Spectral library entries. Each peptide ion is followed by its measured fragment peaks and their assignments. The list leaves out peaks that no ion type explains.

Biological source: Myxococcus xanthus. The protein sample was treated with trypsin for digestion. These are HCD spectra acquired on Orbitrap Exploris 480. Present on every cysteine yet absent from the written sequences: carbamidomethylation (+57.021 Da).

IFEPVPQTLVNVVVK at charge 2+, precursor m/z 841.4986
261.160 45 b2
277.118 10 FE internal
326.172 4 EPV internal
327.168 4 PQT internal
345.251 4 y3
374.173 4 FEP internal
390.203 19 b3
440.250 3 PQTL internal
473.243 5 FEPV internal
487.258 11 b4
539.319 4 PQTLV internal
539.837 9 y10-H2O^2
540.330 15 y10-NH3^2
548.840 100 y10^2
586.325 12 b5
598.374 3 y11^2
646.901 11 y12^2
647.403 11 y12^2 13C
657.432 7 y6
711.427 5 y13^2
770.521 7 y7
871.560 15 y8
999.628 5 y9
1079.632 3 y10-NH3
1096.673 100 y10
1292.792 39 y12
1421.850 4 y13
Est. probability: 99%

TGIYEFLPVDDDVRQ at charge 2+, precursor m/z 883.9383
272.158 9 b3
402.244 13 y3
440.180 4 YEF internal
546.253 4 b5-H2O
564.267 8 b5
632.311 6 y5
711.331 14 b6
747.325 4 y6
806.393 5 b7-H2O
824.432 6 b7
874.925 13 prec-H2O^2
943.444 100 y8
1056.528 19 y9
1203.600 22 y10
1332.643 16 y11
1495.713 9 y12
Est. probability: 90%

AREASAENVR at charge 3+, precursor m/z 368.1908
274.188 6 y2
286.145 7 y5-NH3^2
338.175 44 y6^2
357.192 11 b3
388.232 30 y3
428.230 17 b4
429.216 6 y8-H2O^2
497.244 21 b5-H2O
499.262 14 y4-H2O
515.258 20 b5
517.281 24 y4
558.298 9 a6
586.297 17 b6
588.312 12 y5
657.338 12 y6-H2O
658.324 7 y6-NH3
675.345 100 y6
Est. probability: 99%

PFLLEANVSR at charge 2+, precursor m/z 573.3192
358.213 30 b3
675.339 49 y6
788.428 75 y7
901.513 100 y8
1048.583 43 y9
Est. probability: 99%